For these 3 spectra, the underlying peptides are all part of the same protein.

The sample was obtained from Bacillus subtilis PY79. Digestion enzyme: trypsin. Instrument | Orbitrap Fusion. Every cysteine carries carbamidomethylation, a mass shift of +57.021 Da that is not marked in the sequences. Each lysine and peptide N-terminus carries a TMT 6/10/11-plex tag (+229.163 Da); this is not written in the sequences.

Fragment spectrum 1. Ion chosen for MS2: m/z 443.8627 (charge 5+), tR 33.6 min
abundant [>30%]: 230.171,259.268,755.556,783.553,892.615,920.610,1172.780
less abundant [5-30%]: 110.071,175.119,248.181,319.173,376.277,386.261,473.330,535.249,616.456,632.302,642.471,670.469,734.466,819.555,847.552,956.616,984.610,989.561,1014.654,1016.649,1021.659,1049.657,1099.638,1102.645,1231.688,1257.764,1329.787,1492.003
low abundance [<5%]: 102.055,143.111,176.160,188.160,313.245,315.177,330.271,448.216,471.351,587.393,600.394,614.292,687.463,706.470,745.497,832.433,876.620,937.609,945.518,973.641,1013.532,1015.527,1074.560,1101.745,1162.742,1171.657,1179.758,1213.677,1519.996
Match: M[Oxidation]KLHELKPSEGSR
Confidence: 99%
Annotated peaks: 175.119 = y1 | 319.173 = y3 | 448.216 = y4 | 535.249 = y5 | 632.302 = y6 | 989.561 = y7 | 1102.645 = y8 | 1231.688 = y9 | 734.466 = b2 | 847.552 = b3 | 984.610 = b4 | 614.292 = y6-H2O | 1213.677 = y9-H2O | 670.469 = b2-CH4SO | 783.553 = b3-CH4SO | 920.610 = b4-CH4SO | 1049.657 = b5-CH4SO | 1162.742 = b6-CH4SO | 1519.996 = b7-CH4SO | 706.470 = a2 | 819.555 = a3 | 956.616 = a4 | 600.394 = int(ELK) | 102.055 = E immonium | 110.071 = H immonium | 230.171 = cleaved tag

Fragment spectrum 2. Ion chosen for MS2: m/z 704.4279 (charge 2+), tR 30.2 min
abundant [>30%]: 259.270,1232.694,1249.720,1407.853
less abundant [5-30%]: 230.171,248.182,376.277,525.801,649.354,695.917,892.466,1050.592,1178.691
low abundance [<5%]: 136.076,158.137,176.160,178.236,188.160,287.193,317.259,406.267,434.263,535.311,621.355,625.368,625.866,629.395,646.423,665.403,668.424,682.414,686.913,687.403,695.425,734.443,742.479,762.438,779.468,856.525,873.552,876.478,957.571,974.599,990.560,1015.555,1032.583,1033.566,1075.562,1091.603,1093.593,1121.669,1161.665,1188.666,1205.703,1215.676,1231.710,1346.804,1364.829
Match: GFTNINRK
Confidence: 99%
Annotated peaks: 376.277 = y1 | 646.423 = y3 | 873.552 = y5 | 974.599 = y6 | 1121.669 = y7 | 287.193 = b1 | 434.263 = b2 | 535.311 = b3 | 649.354 = b4 | 762.438 = b5 | 876.478 = b6 | 1032.583 = b7 | 629.395 = y3-NH3 | 742.479 = y4-NH3 | 856.525 = y5-NH3 | 957.571 = y6-NH3 | 1015.555 = b7-NH3 | 406.267 = a2 | 621.355 = a4 | 734.443 = a5 | 695.425 = precursor-H2O++ | 695.917 = precursor-NH3++ | 1407.853 = precursor | 230.171 = cleaved tag

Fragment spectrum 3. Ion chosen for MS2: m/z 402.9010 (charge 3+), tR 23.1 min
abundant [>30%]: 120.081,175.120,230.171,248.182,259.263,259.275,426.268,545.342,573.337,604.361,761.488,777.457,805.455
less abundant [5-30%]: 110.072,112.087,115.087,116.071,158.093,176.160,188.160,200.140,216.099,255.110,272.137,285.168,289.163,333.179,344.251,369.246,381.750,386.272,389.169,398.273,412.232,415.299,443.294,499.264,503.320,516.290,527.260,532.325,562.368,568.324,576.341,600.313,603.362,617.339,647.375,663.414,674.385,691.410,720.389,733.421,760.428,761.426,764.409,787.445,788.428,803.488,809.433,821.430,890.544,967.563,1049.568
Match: RGFTNINR
Confidence: 99%
Annotated peaks: 175.120 = y1 | 289.163 = y2 | 516.290 = y4 | 617.339 = y5 | 764.409 = y6 | 821.430 = y7 | 386.272 = b1 | 443.294 = b2 | 691.410 = b4 | 805.455 = b5 | 158.093 = y1-NH3 | 272.137 = y2-NH3 | 499.264 = y4-NH3 | 600.313 = y5-NH3 | 426.268 = b2-NH3 | 573.337 = b3-NH3 | 674.385 = b4-NH3 | 787.445 = b5-H2O | 788.428 = b5-NH3 | 415.299 = a2 | 562.368 = a3 | 663.414 = a4 | 777.457 = a5 | 112.087 = R-NH3 immonium | 120.081 = F immonium | 230.171 = cleaved tag

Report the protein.
Large ribosomal subunit protein uL15 (rplO, P19946).

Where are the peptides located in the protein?
MKLHELKPSEGSR (1-13), RGFTNINR (64-71), GFTNINRK (65-72).

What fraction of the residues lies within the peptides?
The coverage comes to 22 of 146 residues, or 15%.